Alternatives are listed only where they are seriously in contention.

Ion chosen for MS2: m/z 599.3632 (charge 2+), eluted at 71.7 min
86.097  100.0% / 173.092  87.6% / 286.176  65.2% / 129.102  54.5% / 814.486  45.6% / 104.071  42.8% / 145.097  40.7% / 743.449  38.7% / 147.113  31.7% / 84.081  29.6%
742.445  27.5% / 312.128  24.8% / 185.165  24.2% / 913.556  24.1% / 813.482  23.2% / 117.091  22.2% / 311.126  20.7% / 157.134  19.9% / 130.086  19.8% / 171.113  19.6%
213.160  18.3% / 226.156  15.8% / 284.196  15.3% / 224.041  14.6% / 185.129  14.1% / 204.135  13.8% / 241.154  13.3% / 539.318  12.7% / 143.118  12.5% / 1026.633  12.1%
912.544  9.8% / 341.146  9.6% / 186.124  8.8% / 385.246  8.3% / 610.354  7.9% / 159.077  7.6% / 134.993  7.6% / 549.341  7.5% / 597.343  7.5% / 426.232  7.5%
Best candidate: TALVAPKEALGK [99%]
Modifications: none; Chemical formula: C54H96N14O16; Share of listed intensity explained: 69%; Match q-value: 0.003; Precursor neutral mass: 1196.712 Da; Termini: one end was not made by the enzyme; Residues the ladder does not order: T1-A2, P6-L10
Ion assignments: 147.113 [y1] | 204.135 [y2] | 742.445 [y7] | 813.482 [y8] | 912.544 [y9] | 173.092 [b2] | 286.176 [b3] | 385.246 [b4] | 129.102 [y1-H2O] | 130.086 [y1-NH3] | 186.124 [y2-H2O] | 145.097 [a2] | 143.118 [internal VA-CO] | 157.134 [internal AL-CO] | 171.113 [internal VA] | 185.129 [internal AL] | 185.165 [internal LV-CO] | 213.160 [internal LV] | 226.156 [internal PK] | 284.196 [internal ALV] | 426.232 [internal APKE] | 539.318 [internal PKEAL] | 84.081 [imm K-NH3] | 86.097 [imm L/I]

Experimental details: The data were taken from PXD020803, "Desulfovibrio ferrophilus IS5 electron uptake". Taxonomy: Desulfovibrio ferrophilus. The study looks for proteins that may take part in cathodic electron uptake by the iron-corroding sulfate reducer Desulfovibrio ferrophilus IS5. Whole-cell proteomes were profiled. Sample conditions: strain: IS5; material: whole cells. The proteins underwent trypsin digestion. Instrument of acquisition: Q Exactive HF.